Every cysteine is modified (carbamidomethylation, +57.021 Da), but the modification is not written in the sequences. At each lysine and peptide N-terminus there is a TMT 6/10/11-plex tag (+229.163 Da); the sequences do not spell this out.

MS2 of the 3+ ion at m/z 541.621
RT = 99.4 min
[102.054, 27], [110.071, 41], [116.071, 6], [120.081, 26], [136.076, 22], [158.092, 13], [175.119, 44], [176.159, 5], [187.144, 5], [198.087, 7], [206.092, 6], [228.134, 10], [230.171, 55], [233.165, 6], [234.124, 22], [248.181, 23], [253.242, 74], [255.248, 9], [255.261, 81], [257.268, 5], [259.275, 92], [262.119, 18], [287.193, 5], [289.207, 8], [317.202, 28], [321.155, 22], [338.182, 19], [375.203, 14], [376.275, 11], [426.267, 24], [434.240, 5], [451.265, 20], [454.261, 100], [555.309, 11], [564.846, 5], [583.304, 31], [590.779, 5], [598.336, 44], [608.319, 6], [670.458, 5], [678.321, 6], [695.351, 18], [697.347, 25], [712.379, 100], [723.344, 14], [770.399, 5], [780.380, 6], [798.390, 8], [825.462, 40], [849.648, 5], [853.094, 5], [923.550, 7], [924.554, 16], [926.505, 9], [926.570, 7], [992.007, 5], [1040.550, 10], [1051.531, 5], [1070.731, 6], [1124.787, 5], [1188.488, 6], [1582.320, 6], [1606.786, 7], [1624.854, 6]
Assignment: SHENTLNFLYR (prob. 0.99)
PTMs: only the fixed ones
Molecular formula: C70[13C]4H112N19[15N]O21
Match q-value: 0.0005
Observed mass: 1621.841 Da
Stretches of unproven order: none
Fragment assignments:
[102.054, 27] <imm. E>, [110.071, 41] <imm. H>, [116.071, 6] <?>, [120.081, 26] <imm. F>, [136.076, 22] <imm. Y>, [158.092, 13] <y1-NH3>, [175.119, 44] <y1>, [176.159, 5] <?>, [187.144, 5] <?>, [198.087, 7] <?>, [206.092, 6] <?>, [228.134, 10] <int(LN)>, [230.171, 55] <intact tag>, [233.165, 6] <?>, [234.124, 22] <int(NF-CO)>, [248.181, 23] <?>, [253.242, 74] <?>, [255.248, 9] <?>, [255.261, 81] <?>, [257.268, 5] <?>, [259.275, 92] <?>, [262.119, 18] <int(NF)>, [287.193, 5] <?>, [289.207, 8] <a1>, [317.202, 28] <b1>, [321.155, 22] <y2-NH3>, [338.182, 19] <y2>, [375.203, 14] <int(LNF)>, [376.275, 11] <?>, [426.267, 24] <a2>, [434.240, 5] <y3-NH3>, [451.265, 20] <y3>, [454.261, 100] <b2>, [555.309, 11] <a3>, [564.846, 5] <?>, [583.304, 31] <b3>, [590.779, 5] <?>, [598.336, 44] <y4>, [608.319, 6] <?>, [670.458, 5] <?>, [678.321, 6] <?>, [695.351, 18] <y5-NH3>, [697.347, 25] <b4>, [712.379, 100] <y5>, [723.344, 14] <?>, [770.399, 5] <a5>, [780.380, 6] <b5-H2O>, [798.390, 8] <b5>, [825.462, 40] <y6>, [849.648, 5] <?>, [853.094, 5] <?>, [923.550, 7] <?>, [924.554, 16] <?>, [926.505, 9] <y7>, [926.570, 7] <?>, [992.007, 5] <?>, [1040.550, 10] <y8>, [1051.531, 5] <?>, [1070.731, 6] <?>, [1124.787, 5] <?>, [1188.488, 6] <?>, [1582.320, 6] <?>, [1606.786, 7] <?>, [1624.854, 6] <?>

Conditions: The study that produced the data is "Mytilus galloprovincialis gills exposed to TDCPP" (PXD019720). Origin (species): Mytilus galloprovincialis. Conditions of this sample: run type: fraction series; material: gills; mixed conditions: control, solvent control (acetone) and TDCPP 10 µg/L at 7 and 28 days; extract: high pH reversed-phase peptide fraction; fraction: fraction 8. The protease here was trypsin. Spectrometer: LTQ Orbitrap Elite.